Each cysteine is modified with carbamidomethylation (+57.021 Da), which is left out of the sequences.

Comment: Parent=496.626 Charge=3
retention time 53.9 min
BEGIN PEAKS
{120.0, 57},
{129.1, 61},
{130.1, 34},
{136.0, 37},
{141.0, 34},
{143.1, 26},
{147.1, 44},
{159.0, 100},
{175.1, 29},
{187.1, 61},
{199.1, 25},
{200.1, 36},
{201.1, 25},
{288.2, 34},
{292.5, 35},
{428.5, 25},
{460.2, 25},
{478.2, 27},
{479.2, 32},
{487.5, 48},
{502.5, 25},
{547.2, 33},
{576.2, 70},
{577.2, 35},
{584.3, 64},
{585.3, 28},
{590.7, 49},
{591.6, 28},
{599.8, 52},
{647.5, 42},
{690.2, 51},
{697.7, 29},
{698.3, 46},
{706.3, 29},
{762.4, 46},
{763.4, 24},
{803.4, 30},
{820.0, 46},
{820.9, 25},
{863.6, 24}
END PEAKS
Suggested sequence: QRYELLTPGVIAK 0.98
Elemental formula: C68H114N18O19 | Monoisotopic mass: 1486.8508 Da | Bond coverage: 5 of 12 | Taxon: Exaiptasia diaphana | Precursor neutral mass: 1486.856 Da | Stretches of unproven order: Q1-R2, Y3-L5, P8-A12
Explained peaks: {"y1": 147.1, "y6": 584.3, "y6(2+)": 292.5, "b2(2+)": 143.1, "b5": 690.2, "b6": 803.4, "y1-H2O": 129.1, "y2-H2O": 200.1, "Imm-Y": 136.0, "y6 M+1": 585.3}

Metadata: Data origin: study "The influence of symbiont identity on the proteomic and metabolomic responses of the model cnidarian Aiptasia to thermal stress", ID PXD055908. Sample: Exaiptasia diaphana. Conditions of this sample: material: host tissue fraction (symbionts removed). Proteins were cut into peptides with trypsin. The mass spectrometer used was Orbitrap Fusion Lumos, with HCD as the fragmentation method. Fragment masses are of low resolution, good to about 0.5 m/z.